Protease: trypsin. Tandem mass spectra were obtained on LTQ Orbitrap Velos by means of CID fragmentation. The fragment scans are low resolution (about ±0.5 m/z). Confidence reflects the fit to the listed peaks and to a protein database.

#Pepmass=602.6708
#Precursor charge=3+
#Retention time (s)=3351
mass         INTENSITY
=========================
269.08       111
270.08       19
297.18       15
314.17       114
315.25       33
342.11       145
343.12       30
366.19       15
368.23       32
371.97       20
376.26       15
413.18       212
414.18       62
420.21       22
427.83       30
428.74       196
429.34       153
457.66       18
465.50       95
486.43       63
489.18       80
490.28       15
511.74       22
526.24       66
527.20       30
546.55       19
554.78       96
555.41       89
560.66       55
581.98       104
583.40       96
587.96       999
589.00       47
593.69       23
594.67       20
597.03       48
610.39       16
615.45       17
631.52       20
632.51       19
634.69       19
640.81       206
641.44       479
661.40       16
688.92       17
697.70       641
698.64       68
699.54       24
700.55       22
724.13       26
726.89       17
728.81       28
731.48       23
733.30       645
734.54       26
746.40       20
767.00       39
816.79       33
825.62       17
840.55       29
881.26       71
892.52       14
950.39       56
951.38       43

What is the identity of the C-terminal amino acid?
Arginine, R.

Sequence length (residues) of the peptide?
A total of 13 residues.

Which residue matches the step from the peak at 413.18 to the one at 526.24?
The gap amounts to 113.06; the matching residue is leucine or isoleucine (L/I) at residue mass 113.08.

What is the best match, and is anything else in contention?
C[Nethylmaleimide]LALATHDNPLK[TMT6plex]R
Probability correct: 99%

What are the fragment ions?
314.17: a2+; 342.11: b2+; 413.18: b3+; 414.18: b3+ isotope; 428.74: y5++; 465.50: y10+++; 486.43: y6++; 489.18: y11+++; 526.24: b4+; 527.20: b4+ isotope; 554.78: y7++; 640.81: y9++; 697.70: y10++; 733.30: y11++; 950.39: b8+